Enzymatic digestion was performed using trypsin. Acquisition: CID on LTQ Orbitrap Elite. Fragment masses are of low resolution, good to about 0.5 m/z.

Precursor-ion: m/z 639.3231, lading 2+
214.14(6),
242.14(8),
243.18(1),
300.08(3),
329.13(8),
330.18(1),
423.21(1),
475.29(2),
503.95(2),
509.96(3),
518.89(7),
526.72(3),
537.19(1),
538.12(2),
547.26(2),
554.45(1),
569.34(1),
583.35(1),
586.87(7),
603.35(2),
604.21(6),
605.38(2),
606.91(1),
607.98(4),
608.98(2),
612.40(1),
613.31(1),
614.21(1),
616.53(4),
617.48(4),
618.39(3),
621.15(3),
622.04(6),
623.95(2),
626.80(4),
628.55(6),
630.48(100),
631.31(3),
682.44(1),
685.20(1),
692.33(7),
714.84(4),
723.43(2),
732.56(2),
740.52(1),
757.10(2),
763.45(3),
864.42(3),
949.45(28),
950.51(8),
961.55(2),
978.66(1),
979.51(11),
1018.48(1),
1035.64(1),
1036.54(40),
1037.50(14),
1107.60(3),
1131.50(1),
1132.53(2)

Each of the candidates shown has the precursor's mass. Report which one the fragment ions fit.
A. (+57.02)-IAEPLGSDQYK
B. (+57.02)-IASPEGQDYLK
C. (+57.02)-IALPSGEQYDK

B. The matched b and y ions number 6 for A, 15 for B and 7 for C.

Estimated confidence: 85%
Peak labels:
a2+	214.14
b3+	329.13
y9++	518.89
p-H2O++	630.48
y8+	949.45
y8+ 13C	950.51
y9+	1036.54
y9+ 13C	1037.50
y10+	1107.60